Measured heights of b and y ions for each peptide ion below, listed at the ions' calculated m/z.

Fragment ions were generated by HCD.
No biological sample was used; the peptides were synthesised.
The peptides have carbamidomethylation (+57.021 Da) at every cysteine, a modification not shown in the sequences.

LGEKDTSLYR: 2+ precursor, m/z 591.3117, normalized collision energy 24
534.770 = 100.0 [y9^2], 754.373 = 78.0 [y6], 441.738 = 39.0 [y7^2], 639.346 = 39.0 [y5], 506.259 = 30.0 [y8^2], 882.468 = 27.0 [y7], 543.277 = 21.0 [b5], 300.155 = 18.0 [b3], 175.119 = 15.0 [y1], 538.298 = 14.0 [y4],
1007.504 = 13.0 [b9], 171.113 = 11.0 [b2], 428.250 = 10.0 [b4], 1068.532 = 8.0 [y9], 338.182 = 7.0 [y2], 844.441 = 7.0 [b8], 644.325 = 6.0 [b6], 1011.511 = 6.0 [y8], 451.266 = 5.0 [y3], 731.357 = 2.0 [b7]

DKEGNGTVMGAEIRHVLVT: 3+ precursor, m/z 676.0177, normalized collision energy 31
798.383 = 100.0 [b15^2], 847.918 = 75.4 [b16^2], 904.460 = 60.6 [b17^2], 120.066 = 42.6 [y1], 219.134 = 22.9 [y2], 891.962 = 22.9 [y17^2], 244.129 = 19.7 [b2], 1094.632 = 19.7 [y10], 373.172 = 18.0 [b3], 729.854 = 18.0 [b14^2],
801.374 = 14.8 [b8], 827.441 = 14.8 [y16^2], 953.994 = 14.8 [b18^2], 110.071 = 8.2 [imm(H)], 1225.672 = 8.2 [y11], 613.340 = 6.6 [y11^2]

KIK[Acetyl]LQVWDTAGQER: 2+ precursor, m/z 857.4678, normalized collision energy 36
661.326 = 100.0 [y6], 962.433 = 94.0 [y8], 1302.644 = 66.0 [y11], 1061.501 = 63.0 [y9], 1189.560 = 63.0 [y10], 175.119 = 41.0 [y1], 1472.749 = 39.0 [y12], 776.353 = 37.0 [y7], 489.242 = 18.0 [y4], 560.279 = 12.0 [y5],
412.292 = 11.0 [b3], 1585.833 = 11.0 [y13], 242.186 = 9.0 [b2], 525.376 = 8.0 [b4], 304.162 = 4.0 [y2], 653.434 = 4.0 [b5], 752.503 = 3.0 [b6]

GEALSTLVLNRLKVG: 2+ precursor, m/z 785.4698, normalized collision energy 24
747.954 = 100.0 [b14^2], 258.108 = 40.0 [b3], 799.515 = 40.0 [y7], 898.583 = 40.0 [y8], 1199.747 = 40.0 [y11], 692.438 = 20.0 [y13^2], 698.420 = 20.0 [b13^2], 1267.737 = 20.0 [b12]

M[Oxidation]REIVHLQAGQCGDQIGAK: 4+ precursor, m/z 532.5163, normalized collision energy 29
640.332 = 100.0 [b11^2], 576.303 = 97.0 [b10^2], 688.362 = 82.0 [y7], 547.792 = 61.0 [b9^2], 512.274 = 53.0 [b8^2], 275.171 = 38.0 [y3], 631.341 = 38.0 [y6], 848.393 = 37.0 [y8], 388.255 = 25.0 [y4], 516.314 = 23.0 [y5],
424.700 = 16.0 [y8^2], 391.703 = 14.0 [b6^2], 147.113 = 12.0 [y1], 448.245 = 12.0 [b7^2], 806.372 = 12.0 [b14^2], 720.348 = 10.0 [b12^2], 645.339 = 8.0 [b5], 870.401 = 7.0 [b15^2], 218.150 = 6.0 [y2], 480.568 = 6.0 [b12^3],
782.398 = 6.0 [b6], 895.482 = 6.0 [b7], 748.858 = 5.0 [b13^2], 341.852 = 2.0 [b8^3], 365.531 = 2.0 [b9^3], 384.538 = 2.0 [b10^3], 427.224 = 2.0 [b11^3], 618.298 = 2.0 [b16^3]

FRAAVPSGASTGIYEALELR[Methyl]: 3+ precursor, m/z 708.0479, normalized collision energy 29
907.488 = 100.0 [y7], 744.425 = 47.0 [y6], 615.382 = 44.0 [y5], 545.319 = 38.0 [b5], 1077.594 = 36.0 [y9], 1102.564 = 35.0 [b12], 857.463 = 26.0 [b9], 302.219 = 18.0 [y2], 544.345 = 18.0 [y4], 1020.572 = 18.0 [y8],
431.261 = 17.0 [y3], 429.235 = 16.0 [b9^2], 786.426 = 15.0 [b8], 1215.648 = 15.0 [b13], 608.328 = 11.0 [b13^2], 551.786 = 10.0 [b12^2], 944.495 = 9.0 [b10], 189.135 = 8.0 [y1], 454.248 = 7.0 [y7^2], 1265.674 = 7.0 [y11],
789.899 = 6.0 [b16^2], 393.716 = 4.0 [b8^2], 729.404 = 4.0 [b7], 1178.642 = 4.0 [y10], 472.751 = 3.0 [b10^2], 689.859 = 3.0 [b14^2], 1045.542 = 3.0 [b11]

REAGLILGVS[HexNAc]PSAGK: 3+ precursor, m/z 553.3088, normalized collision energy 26
640.378 = 100.0 [b6], 527.294 = 46.0 [b5], 459.256 = 42.0 [y5], 753.462 = 25.0 [b7], 909.552 = 24.0 [b9], 810.483 = 20.0 [b8], 905.457 = 17.0 [y8], 377.235 = 11.0 [b7^2], 405.745 = 10.0 [b8^2], 749.368 = 10.0 [y6],
275.171 = 8.0 [y3], 320.692 = 7.0 [b6^2], 147.113 = 3.0 [y1], 455.279 = 3.0 [b9^2], 848.436 = 3.0 [y7], 1018.542 = 3.0 [y9]

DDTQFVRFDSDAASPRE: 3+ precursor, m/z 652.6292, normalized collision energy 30
748.860 = 100.0 [y13^2], 606.270 = 57.0 [b10^2], 663.784 = 48.0 [b11^2], 675.326 = 47.0 [y12^2], 547.741 = 42.0 [y10^2], 559.283 = 42.0 [y5], 625.792 = 42.0 [y11^2], 148.060 = 39.0 [y1], 812.889 = 38.0 [y14^2], 304.162 = 36.0 [y2],
488.246 = 34.0 [y4], 630.321 = 33.0 [y6], 231.061 = 28.0 [b2], 1211.533 = 25.0 [b10], 863.413 = 24.0 [y15^2], 745.348 = 18.0 [y7], 607.236 = 17.0 [b5], 832.380 = 17.0 [y8], 401.214 = 16.0 [y3], 1009.474 = 16.0 [b8],
332.109 = 12.0 [b3], 460.167 = 12.0 [b4], 505.241 = 9.0 [b8^2], 1124.501 = 9.0 [b9], 474.207 = 7.0 [y9^2], 862.405 = 5.0 [b7], 947.406 = 4.0 [y9], 1326.560 = 4.0 [b11], 706.304 = 3.0 [b6], 1094.475 = 3.0 [y10],
244.627 = 2.0 [y4^2], 431.706 = 1.0 [b7^2], 920.927 = 1.0 [y16^2]

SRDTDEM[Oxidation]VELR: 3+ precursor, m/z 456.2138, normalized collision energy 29
516.314 = 100.0 [y4], 417.246 = 84.0 [y3], 704.285 = 81.0 [b6], 575.242 = 78.0 [b5], 288.203 = 57.0 [y2], 851.320 = 28.0 [b7], 175.119 = 20.0 [y1], 663.349 = 14.0 [y5], 352.646 = 9.0 [b6^2], 460.215 = 9.0 [b4],
332.178 = 7.0 [y5^2], 426.164 = 6.0 [b7^2], 244.140 = 4.0 [b2], 258.661 = 4.0 [y4^2], 288.125 = 3.0 [b5^2], 359.167 = 2.0 [b3]

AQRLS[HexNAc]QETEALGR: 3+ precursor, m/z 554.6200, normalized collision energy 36
416.262 = 100.0 [y4], 646.352 = 61.0 [y6], 175.119 = 53.0 [y1], 200.103 = 43.0 [b2], 356.204 = 42.0 [b3], 232.140 = 32.0 [y2], 545.304 = 31.0 [y5], 775.394 = 26.0 [y7], 345.224 = 24.0 [y3], 903.453 = 18.0 [y8],
469.288 = 10.0 [b4], 1016.501 = 5.0 [b7], 597.286 = 1.0 [y9^2]

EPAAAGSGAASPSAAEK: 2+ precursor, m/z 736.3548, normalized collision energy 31
1032.496 = 100.0 [y12], 602.314 = 82.8 [y6], 1103.533 = 51.7 [y13], 888.442 = 48.3 [y10], 689.346 = 43.1 [y7], 760.384 = 36.2 [y8], 975.474 = 31.0 [y11], 369.177 = 19.0 [b4], 440.214 = 19.0 [b5], 347.193 = 17.2 [y3],
831.421 = 15.5 [y9], 1174.570 = 15.5 [y14], 298.140 = 12.1 [b3], 276.155 = 10.3 [y2], 418.230 = 10.3 [y4], 671.833 = 10.3 [y16^2], 1245.607 = 10.3 [y15], 147.113 = 8.6 [y1], 227.103 = 8.6 [b2], 497.235 = 6.9 [b6],
505.262 = 5.2 [y5], 870.395 = 3.4 [b11], 552.270 = 1.7 [y13^2], 587.789 = 1.7 [y14^2], 712.326 = 1.7 [b9], 783.363 = 1.7 [b10]